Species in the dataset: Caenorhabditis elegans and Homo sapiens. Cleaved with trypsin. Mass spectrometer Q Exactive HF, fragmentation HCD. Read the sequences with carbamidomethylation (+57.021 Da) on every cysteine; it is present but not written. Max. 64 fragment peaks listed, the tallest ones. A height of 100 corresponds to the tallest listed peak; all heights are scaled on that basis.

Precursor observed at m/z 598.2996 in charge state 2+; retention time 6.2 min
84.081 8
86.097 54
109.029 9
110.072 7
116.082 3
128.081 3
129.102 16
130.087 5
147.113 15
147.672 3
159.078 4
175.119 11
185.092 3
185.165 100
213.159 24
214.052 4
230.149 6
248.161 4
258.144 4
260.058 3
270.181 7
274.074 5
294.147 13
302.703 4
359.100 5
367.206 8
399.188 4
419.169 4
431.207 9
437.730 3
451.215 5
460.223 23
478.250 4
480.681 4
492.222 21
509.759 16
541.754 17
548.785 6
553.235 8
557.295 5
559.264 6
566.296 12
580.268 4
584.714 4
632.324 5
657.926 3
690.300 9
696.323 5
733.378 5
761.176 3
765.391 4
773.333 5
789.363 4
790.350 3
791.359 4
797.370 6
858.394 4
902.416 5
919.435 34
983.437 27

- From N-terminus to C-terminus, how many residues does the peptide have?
  10 residues.

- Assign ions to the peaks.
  [(147.113, "y1"), (294.147, "y2"), (431.207, "y3"), (559.264, "y4"), (696.323, "y5"), (797.370, "y6"), (399.188, "y6 2+"), (983.437, "y8"), (492.222, "y8 2+"), (541.754, "y9 2+"), (213.159, "b2"), (270.181, "b3"), (765.391, "b7"), (129.102, "y1-H2O"), (130.087, "y1-NH3"), (230.149, "y2-CH4SO"), (367.206, "y3-CH4SO"), (632.324, "y5-CH4SO"), (733.378, "y6-CH4SO"), (919.435, "y8-CH4SO"), (460.223, "y8-CH4SO 2+"), (509.759, "y9-CH4SO 2+"), (185.165, "a2"), (566.296, "p-CH4SO 2+"), (84.081, "K-NH3 immonium"), (86.097, "L/I immonium"), (110.072, "H immonium")]

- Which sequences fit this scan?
  1. LVGETHQHM[+15.9949]K (99%)